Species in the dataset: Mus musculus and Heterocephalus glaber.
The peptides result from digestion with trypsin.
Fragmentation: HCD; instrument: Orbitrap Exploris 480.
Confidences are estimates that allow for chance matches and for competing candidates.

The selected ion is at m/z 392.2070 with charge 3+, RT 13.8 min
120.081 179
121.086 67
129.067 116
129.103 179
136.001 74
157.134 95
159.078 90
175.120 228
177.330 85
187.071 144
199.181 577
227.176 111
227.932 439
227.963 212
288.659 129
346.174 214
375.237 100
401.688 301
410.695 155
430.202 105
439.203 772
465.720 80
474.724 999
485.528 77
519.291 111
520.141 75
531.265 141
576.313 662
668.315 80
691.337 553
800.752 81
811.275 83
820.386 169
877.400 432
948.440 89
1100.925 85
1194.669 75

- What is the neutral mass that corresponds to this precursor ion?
  From (m/z − 1.00728) × 3 we get 1173.599 Da.

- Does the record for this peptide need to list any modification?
  No.

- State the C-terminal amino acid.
  Residue: arginine (R).

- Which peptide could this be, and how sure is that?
  LLAGEDGKSER
Confidence in the match: high
Competing matches: none

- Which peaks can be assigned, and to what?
  129.067 internal AG; 159.078 internal GE-CO; 175.120 y1; 187.071 internal GE; 199.181 a2; 227.176 b2; 288.659 y5^2+; 346.174 y6^2+; 401.688 y7-H2O^2+; 410.695 y7^2+; 430.202 y8-H2O^2+; 439.203 y8^2+; 465.720 y9-H2O^2+; 474.724 y9^2+; 519.291 y4; 531.265 y10^2+; 576.313 y5; 691.337 y6; 820.386 y7; 877.400 y8; 948.440 y9

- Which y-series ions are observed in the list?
  y1, y4, y5, y6, y7, y8, y9 and y10.